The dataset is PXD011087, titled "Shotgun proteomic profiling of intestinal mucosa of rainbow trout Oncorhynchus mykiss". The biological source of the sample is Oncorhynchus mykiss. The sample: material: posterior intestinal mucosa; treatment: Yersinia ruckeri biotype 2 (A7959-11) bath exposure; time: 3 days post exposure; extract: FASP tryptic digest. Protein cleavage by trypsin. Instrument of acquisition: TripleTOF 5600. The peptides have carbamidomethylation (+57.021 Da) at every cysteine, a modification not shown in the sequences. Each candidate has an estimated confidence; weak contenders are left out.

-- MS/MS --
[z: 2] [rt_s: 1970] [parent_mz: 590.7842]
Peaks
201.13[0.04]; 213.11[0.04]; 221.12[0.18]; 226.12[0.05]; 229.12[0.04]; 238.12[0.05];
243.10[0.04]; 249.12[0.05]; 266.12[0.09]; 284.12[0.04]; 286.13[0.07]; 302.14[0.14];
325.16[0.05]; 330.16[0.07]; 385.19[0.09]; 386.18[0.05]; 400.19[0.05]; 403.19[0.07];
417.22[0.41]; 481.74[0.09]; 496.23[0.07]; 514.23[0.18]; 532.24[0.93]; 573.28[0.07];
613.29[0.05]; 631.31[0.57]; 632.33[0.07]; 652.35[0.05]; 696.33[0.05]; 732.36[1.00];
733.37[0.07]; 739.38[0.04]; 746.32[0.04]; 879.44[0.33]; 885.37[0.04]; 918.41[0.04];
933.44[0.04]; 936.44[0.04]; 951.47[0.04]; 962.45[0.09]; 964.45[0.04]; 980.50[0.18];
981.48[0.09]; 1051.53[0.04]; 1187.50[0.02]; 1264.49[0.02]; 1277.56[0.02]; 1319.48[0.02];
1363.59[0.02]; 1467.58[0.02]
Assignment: EATFTVDGGQR, probability 0.99
Chemical formula: C49H77N15O19
Theoretical neutral mass: 1179.5520 Da
Share of listed intensity explained: 68%
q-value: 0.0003
Measured neutral mass: 1179.554 Da
Residues the ladder does not order: G8-R11
Interpreted peaks: 249.12 -> TF internal, 302.14 -> b3, 400.19 -> y4-NH3, 417.22 -> y4, 481.74 -> y9-H2O 2+, 514.23 -> y5-H2O, 532.24 -> y5, 631.31 -> y6, 732.36 -> y7, 879.44 -> y8, 962.45 -> y9-H2O, 980.50 -> y9, 1051.53 -> y10